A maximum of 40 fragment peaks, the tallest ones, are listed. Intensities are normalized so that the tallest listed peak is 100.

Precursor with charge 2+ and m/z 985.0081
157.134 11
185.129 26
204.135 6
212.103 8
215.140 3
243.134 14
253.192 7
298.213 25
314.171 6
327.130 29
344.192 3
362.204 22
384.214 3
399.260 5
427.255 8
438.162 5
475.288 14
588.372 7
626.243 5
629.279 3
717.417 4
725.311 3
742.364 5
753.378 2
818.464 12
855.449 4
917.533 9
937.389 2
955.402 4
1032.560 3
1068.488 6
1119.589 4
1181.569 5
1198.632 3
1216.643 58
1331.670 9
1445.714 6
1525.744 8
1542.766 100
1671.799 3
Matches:
1. ALLEPNDPSDVTEIIGTGK (0.99)
Modifications: none | Theoretical neutral mass: 1968.0052 Da | Precursor error: -1.8 ppm | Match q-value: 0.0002 | Termini: one end was not made by the enzyme | Residues whose order the peaks leave open: A1-L2, G16-T17, G18-K19
Peak identities: 1542.77: y15 | 1216.64: y12 | 327.13: int(PND) | 185.13: b2 | 298.21: b3 | 362.20: y4 | 475.29: y5 | 243.13: int(LE) | 818.46: y8 | 157.13: a2 | 1331.67: y13 | 917.53: y9 | 1525.74: y15-NH3 | 427.26: b4 | 212.10: int(PN) | 588.37: y6 | 1445.71: y14 | 204.14: y2 | 399.26: a4 | 626.24: int(PNDPSD) | 1119.59: y11 | 717.42: y7 | 1198.63: y12-H2O | 1032.56: y10 | 629.28: int(PSDVTE) | 215.14: int(LE-CO) | 1671.80: y16 | 344.19: y4-H2O | 753.38: b7

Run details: This sample is of Verticillium dahliae JR2 origin. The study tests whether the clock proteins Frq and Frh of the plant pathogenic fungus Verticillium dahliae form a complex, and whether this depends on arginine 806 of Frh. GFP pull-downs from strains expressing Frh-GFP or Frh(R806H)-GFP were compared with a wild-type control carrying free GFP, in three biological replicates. Sample conditions: strain: JR2; material: mycelium; medium: simulated xylem medium; time: 2 days; extract: GFP pull-down eluate. Proteins were subjected to digestion with trypsin. Which instrument? Q Exactive HF. Note that fragments of known charge are reported as if singly charged.